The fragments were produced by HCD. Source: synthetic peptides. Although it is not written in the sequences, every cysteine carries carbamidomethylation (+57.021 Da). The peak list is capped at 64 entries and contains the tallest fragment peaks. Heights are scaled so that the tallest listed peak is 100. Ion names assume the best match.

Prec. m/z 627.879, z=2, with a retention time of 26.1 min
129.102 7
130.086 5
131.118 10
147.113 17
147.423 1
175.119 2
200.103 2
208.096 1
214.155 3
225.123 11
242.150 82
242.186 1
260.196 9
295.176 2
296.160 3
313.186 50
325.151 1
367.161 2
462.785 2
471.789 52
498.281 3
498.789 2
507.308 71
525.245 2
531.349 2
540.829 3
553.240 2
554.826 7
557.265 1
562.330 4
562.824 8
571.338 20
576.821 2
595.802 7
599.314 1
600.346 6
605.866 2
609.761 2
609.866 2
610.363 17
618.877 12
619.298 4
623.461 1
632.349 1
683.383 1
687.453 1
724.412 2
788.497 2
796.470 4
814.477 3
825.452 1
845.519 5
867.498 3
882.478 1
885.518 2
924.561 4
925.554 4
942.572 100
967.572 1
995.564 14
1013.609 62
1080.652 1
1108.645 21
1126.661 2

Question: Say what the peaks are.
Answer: 147.113 [y1 +K], 260.196 [y2 +L], 531.349 [y5 +TGL], 687.453 [y6 +R], 788.497 [y7 +T], 845.519 [y8 +G], 942.572 [y9 +P], 471.789 [y9++], 1013.609 [y10 +A], 507.308 [y10++], 571.338 [y11++ +Q], 242.150 [b2 +LQ], 313.186 [b3 +A], 724.412 [b7], 825.452 [b8 +T], 882.478 [b9 +G], 995.564 [b10 +L], 498.281 [b10++], 1108.645 [b11 +L], 554.826 [b11++], 129.102 [y1-H2O], 130.086 [y1-NH3], 242.186 [y2-H2O], 924.561 [y9-H2O], 925.554 [y9-NH3], 462.785 [y9-H2O++], 498.789 [y10-NH3++], 562.330 [y11-H2O++], 562.824 [y11-NH3++], 225.123 [b2-NH3], 295.176 [b3-H2O], 296.160 [b3-NH3], 214.155 [a2], 967.572 [a10], 1080.652 [a11], 618.877 [p-H2O++], 200.103 [internal QA]

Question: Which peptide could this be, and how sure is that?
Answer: LQAPGTRTGLLK, probability 0.99

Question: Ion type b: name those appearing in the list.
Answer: b2, b3, b7, b8, b9, b10 and b11.

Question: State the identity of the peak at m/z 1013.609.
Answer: Peak at m/z 1013.609, assigned y10: the last 10 residues (APGTRTGLLK), charge 1+.

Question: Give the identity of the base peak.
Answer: m/z 942.572 represents y9, namely the last 9 residues (PGTRTGLLK), charge 1+.

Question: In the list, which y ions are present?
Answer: y1, y2, y5, y6, y7, y8, y9, y10 and y11.